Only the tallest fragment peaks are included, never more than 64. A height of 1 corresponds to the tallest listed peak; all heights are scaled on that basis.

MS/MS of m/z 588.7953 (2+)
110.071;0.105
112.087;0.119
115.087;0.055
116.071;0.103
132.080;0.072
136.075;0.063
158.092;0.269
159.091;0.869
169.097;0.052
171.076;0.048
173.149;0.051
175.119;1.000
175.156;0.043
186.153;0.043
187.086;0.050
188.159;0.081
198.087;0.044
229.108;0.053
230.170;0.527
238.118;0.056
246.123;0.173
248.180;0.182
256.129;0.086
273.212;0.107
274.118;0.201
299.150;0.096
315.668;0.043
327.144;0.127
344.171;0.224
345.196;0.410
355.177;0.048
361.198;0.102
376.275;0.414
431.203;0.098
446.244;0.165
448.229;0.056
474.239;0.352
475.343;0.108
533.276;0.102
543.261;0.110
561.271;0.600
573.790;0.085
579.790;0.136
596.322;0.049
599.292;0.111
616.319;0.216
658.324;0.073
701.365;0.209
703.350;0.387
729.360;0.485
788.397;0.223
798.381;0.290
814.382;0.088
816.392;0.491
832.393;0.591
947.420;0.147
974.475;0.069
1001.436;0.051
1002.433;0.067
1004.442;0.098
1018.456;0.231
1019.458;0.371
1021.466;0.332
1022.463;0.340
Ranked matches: {"(tmt)-DESPASWR": 0.99}
Mods: a TMT 6/10/11-plex tag on the N-terminus
Explained intensity: 70%
Bond coverage: 7 of 7
Taxon: Mus musculus
Measured neutral mass: 1175.576 Da
Residues whose order the peaks leave open: none
Assigned peaks: 175.119 y1; 361.198 y2; 448.229 y3; 616.319 y5; 703.350 y6; 832.393 y7; 345.196 b1; 474.239 b2; 561.271 b3; 658.324 b4; 729.360 b5; 816.392 b6; 158.092 y1-NH3; 344.171 y2-NH3; 431.203 y3-NH3; 599.292 y5-NH3; 814.382 y7-H2O; 543.261 b3-H2O; 798.381 b6-H2O; 446.244 a2; 533.276 a3; 701.365 a5; 788.397 a6; 579.790 parent-H2O^2+; 169.097 internal PA; 238.118 internal SPA-H2O; 246.123 internal SW-CO; 256.129 internal SPA; 274.118 internal SW; 112.087 immonium R-NH3; 159.091 immonium W; 230.170 whole tag

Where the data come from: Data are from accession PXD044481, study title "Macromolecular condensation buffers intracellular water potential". Organism: Mus musculus. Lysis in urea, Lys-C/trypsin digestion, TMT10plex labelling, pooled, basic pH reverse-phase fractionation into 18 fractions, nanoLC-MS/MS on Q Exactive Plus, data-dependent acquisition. Recorded for this sample: material: primary lung fibroblasts; tmt channels: control, hypoosmotic, hyperosmotic, low temperature, high temperature (duplicates) mixed in one run. Proteins were digested with trypsin. Fragmentation by HCD.